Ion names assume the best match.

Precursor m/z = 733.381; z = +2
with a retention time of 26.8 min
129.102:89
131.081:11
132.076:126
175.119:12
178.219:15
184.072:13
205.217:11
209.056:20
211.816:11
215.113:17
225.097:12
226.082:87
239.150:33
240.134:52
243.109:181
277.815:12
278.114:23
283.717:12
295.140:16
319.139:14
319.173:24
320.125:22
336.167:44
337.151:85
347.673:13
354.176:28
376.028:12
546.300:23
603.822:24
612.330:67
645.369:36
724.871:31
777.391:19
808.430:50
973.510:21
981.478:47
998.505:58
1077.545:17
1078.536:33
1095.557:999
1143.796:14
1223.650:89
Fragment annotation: 175.12 (y1), 319.17 (y3), 546.30 (y5), 645.37 (y6), 808.43 (y7), 998.51 (y8), 1095.56 (y9), 1223.65 (y10), 612.33 (y10^2), 243.11 (b2), 981.48 (y8-NH3), 1077.55 (y9-H2O), 1078.54 (y9-NH3), 603.82 (y10-NH3^2), 225.10 (b2-H2O), 226.08 (b2-NH3), 354.18 (b3-NH3), 215.11 (a2), 724.87 (precursor-NH3^2), 777.39 (int PW(+3.99)YVNI)
Best candidate: NQKPW(+3.99)YVNIGSR, probability 90%
PTMs: oxidation to kynurenine on W5
Formula: C65H100N20O19
Explained intensity: 73%
Cleavages seen: 8 of 11
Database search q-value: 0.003
Protein's organism: Flavobacterium johnsoniae
Neutral mass: 1464.747 Da
Residues whose order the peaks leave open: N1-Q2, N8-I9, G10-S11

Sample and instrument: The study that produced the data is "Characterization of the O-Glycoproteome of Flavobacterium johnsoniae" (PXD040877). Sample from Flavobacterium johnsoniae UW101. Sample conditions: strain: UW101; extract: SDS-PAGE gel bands, trypsin digest. Peptides were generated by digestion with trypsin. Note that the instrument was Orbitrap Fusion Lumos.